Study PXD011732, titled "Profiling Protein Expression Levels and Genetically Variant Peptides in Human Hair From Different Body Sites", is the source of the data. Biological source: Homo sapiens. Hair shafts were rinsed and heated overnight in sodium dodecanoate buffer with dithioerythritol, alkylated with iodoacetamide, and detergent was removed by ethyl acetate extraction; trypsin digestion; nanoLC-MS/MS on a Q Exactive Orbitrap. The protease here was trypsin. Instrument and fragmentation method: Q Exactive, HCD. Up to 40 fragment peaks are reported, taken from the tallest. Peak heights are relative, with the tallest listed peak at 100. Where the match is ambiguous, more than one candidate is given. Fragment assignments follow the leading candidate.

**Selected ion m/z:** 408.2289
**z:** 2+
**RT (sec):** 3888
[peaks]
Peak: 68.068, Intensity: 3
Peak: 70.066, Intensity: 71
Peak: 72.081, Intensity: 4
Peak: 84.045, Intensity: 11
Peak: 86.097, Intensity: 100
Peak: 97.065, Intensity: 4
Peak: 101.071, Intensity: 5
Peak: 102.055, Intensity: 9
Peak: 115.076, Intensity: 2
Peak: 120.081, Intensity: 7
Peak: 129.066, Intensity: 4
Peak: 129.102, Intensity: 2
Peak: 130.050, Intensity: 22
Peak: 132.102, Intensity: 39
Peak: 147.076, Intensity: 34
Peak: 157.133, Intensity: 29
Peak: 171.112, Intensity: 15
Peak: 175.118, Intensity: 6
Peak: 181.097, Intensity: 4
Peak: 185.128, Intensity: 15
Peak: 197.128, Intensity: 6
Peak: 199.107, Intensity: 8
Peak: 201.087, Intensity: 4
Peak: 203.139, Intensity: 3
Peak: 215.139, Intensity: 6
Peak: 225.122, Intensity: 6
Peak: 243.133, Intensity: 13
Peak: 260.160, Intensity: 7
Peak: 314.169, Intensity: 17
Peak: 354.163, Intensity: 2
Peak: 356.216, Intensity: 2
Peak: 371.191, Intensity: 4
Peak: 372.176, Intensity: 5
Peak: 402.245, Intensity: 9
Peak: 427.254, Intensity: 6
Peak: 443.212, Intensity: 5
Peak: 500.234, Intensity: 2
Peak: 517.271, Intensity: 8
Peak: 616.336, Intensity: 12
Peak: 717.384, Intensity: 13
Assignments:
132.10,y1+
203.14,y2+
260.16,y3+
185.13,b2+
314.17,b3+
427.25,b4+
371.19,y4-H2O+
157.13,a2+
101.07,int GA-CO
129.07,int GA
201.09,int AE
215.14,int EL-CO
225.12,int EL-H2O
243.13,int EL
354.16,int ELE-H2O
372.18,int ELE
443.21,int AELE
84.05,Imm-E-H2O
86.10,Imm-L/I
102.06,Imm-E
Proposed sequence: LAELEGAL 99%
Monoisotopic mass: 814.4436 Da | Error: -0.5 ppm | Cleavages seen: 6 of 7 | Precursor neutral mass: 814.443 Da | Peptide ends: one end was not made by the enzyme | Order not fixed by the main ion series: L1-A2